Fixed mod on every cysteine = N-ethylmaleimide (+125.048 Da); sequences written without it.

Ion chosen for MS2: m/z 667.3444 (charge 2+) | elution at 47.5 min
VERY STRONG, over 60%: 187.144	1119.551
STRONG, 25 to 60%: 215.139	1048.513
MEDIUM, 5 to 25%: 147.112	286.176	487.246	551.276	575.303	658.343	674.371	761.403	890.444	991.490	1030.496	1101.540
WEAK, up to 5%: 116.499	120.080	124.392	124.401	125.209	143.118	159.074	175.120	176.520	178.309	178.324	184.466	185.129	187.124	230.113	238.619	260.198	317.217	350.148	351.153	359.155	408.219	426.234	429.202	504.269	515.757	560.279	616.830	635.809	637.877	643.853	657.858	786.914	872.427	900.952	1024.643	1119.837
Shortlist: {"TLAGTESVADEIK": "99%"}
Modified residues: none; Calculated mass: 1332.6773 Da; Error: -2.3 ppm; Bond coverage: 10 of 12; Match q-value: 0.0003; Residues whose order the peaks leave open: T1-L2, D10-E11
What each peak is: 1119.551 [y11] | 187.144 [a2] | 1048.513 [y10] | 215.139 [b2] | 761.403 [y7] | 890.444 [y8] | 551.276 [y11-H2O 2+] | 991.490 [y9] | 575.303 [y5] | 1101.540 [y11-H2O] | 658.343 [p-H2O 2+] | 286.176 [b3] | 674.371 [y6] | 1030.496 [y10-H2O] | 147.112 [y1] | 515.757 [y10-H2O 2+] | 560.279 [y11 2+] | 504.269 [y4] | 260.198 [y2] | 426.234 [b5-H2O] | 872.427 [y8-H2O] | 359.155 [int(AGTE)] | 230.113 [int(AGT)] | 185.129 [int(LA)] | 159.074 [int(GT)]

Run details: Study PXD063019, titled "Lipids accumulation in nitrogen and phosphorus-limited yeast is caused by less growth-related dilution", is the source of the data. Species listed for the study: Yarrowia lipolytica and Rhodotorula toruloides. Experimental condition: strain: IFO0880; material: cells; method: label-free data-dependent acquisition, Orbitrap Fusion Lumos. Protease used: trypsin. Which fragmentation method? HCD.